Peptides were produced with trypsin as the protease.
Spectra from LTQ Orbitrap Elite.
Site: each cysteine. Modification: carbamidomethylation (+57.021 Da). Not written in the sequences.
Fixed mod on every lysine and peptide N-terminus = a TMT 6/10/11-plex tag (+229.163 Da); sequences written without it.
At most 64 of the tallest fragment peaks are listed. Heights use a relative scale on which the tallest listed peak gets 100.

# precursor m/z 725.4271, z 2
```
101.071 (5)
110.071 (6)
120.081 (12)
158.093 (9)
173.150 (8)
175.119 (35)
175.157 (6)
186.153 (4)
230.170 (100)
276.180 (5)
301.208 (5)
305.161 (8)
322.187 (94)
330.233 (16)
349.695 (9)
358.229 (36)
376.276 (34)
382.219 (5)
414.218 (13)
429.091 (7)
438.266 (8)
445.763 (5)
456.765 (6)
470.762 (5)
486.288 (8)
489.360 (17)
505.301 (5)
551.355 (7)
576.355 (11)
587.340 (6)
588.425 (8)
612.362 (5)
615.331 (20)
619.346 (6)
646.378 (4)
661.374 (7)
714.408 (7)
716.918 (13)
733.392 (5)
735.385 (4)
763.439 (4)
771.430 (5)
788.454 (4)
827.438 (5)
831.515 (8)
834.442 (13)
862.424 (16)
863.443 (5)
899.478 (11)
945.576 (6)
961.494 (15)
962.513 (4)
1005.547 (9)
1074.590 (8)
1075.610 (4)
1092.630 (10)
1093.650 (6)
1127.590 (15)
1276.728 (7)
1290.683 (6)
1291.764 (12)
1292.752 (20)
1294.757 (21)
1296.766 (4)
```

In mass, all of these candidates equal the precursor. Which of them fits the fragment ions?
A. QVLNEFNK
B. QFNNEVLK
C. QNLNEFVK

B: QFNNEVLK. Matched b and y ions per candidate: 4 for A, 12 for B and 4 for C.

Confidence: high
Annotated peaks:
m/z 101.071: imm(Q)
m/z 120.081: imm(F)
m/z 230.170: cleaved tag
m/z 330.233: a1
m/z 358.229: b1
m/z 376.276: y1
m/z 489.360: y2
m/z 505.301: b2
m/z 588.425: y3
m/z 619.346: b3
m/z 716.918: parent-NH3++
m/z 733.392: b4
m/z 831.515: y5
m/z 862.424: b5
m/z 961.494: b6
m/z 1074.590: b7
m/z 1075.610: y7-NH3
m/z 1092.630: y7